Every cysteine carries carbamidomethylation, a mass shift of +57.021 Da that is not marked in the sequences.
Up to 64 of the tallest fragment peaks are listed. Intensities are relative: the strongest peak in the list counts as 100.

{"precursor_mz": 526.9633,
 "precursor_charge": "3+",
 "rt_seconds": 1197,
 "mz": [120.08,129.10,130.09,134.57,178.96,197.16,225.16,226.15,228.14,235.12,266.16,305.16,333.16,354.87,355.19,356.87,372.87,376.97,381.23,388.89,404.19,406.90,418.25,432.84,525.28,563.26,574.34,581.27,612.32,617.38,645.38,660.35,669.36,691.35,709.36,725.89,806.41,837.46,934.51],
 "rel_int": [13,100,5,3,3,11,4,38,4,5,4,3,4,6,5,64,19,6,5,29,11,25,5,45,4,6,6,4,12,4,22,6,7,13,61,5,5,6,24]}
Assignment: KLGGAFAPKPSSGPHK
Chance of being right: 99%
Modified residues: none | Chemical formula: C72H115N21O19 | Precursor error: +0.2 ppm | Intensity explained: 53%
Assigned peaks: 120.08 [Imm-F], 129.10 [y1-H2O], 130.09 [y1-NH3], 225.16 [b2-NH3], 228.14 [internal LGG], 266.16 [y2-H2O], 333.16 [internal GGAF], 355.19 [y7 2+], 381.23 [y3], 525.28 [y5], 563.26 [internal PSSGPH], 574.34 [b6], 612.32 [y6], 617.38 [a7], 645.38 [b7], 660.35 [y14-H2O 2+], 669.36 [y14 2+], 691.35 [y7-H2O], 709.36 [y7], 725.89 [y15 2+], 837.46 [y8], 934.51 [y9]

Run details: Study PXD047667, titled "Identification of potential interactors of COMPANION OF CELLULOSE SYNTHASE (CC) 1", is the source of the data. The sample was obtained from Arabidopsis thaliana. 10-day liquid-grown seedlings; microsomal fraction, GFP-Trap agarose immunoprecipitation, on-bead trypsin digestion, C18 desalting; LC-MS/MS on Q Exactive HF. Experimental condition: material: seedlings; time: 10 days growth; medium: liquid half-strength Murashige and Skoog with 1% sucrose; extract: microsomal fraction, anti-GFP immunoprecipitation. Proteins were subjected to digestion with trypsin. The mass spectrometer used was Q Exactive HF, with HCD as the fragmentation method.